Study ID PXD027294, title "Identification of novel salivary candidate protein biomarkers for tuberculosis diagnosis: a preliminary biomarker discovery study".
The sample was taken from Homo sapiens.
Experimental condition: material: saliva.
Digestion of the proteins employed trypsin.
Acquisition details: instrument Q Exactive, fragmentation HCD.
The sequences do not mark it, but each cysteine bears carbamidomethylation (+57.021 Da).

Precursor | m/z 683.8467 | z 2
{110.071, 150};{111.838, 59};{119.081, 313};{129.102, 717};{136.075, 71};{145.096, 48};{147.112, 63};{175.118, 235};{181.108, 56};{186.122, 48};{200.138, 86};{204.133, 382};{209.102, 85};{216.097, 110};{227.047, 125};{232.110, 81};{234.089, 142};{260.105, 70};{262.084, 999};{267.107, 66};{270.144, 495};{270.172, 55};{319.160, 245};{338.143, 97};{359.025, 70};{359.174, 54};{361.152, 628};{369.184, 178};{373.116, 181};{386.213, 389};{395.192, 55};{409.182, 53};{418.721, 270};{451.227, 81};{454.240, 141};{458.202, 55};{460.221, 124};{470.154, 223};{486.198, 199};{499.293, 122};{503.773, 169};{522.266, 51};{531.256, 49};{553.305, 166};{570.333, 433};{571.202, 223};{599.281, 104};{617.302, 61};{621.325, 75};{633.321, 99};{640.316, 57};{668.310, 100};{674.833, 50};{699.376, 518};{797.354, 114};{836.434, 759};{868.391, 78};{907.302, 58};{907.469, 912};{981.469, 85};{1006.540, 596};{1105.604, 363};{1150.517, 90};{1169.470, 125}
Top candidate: TCVVAHEALPNR
ID confidence: 99%
Modifications: only the fixed ones; Theoretical neutral mass: 1365.6823 Da; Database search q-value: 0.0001; Stretches of unproven order: P10-N11
Peak identities:
110.071,imm. H
175.118,y1+
181.108,int(AH-CO)
209.102,int(AH)
232.110,int(CV-CO)
234.089,a2+
260.105,int(CV)
262.084,b2+
267.107,int(HE)
338.143,int(AHE)
359.174,int(CVV)
361.152,b3+
369.184,y3-NH3+
386.213,y3+
409.182,int(AHEA)
418.721,y7++
451.227,int(HEAL)
454.240,y8++
460.221,b4+
499.293,y4+
503.773,y9++
531.256,b5+
553.305,y10++
570.333,y5+
633.321,y11++
640.316,a6+
668.310,b6+
674.833,parent-H2O++
699.376,y6+
797.354,b7+
836.434,y7+
868.391,b8+
907.469,y8+
981.469,b9+
1006.540,y9+
1105.604,y10+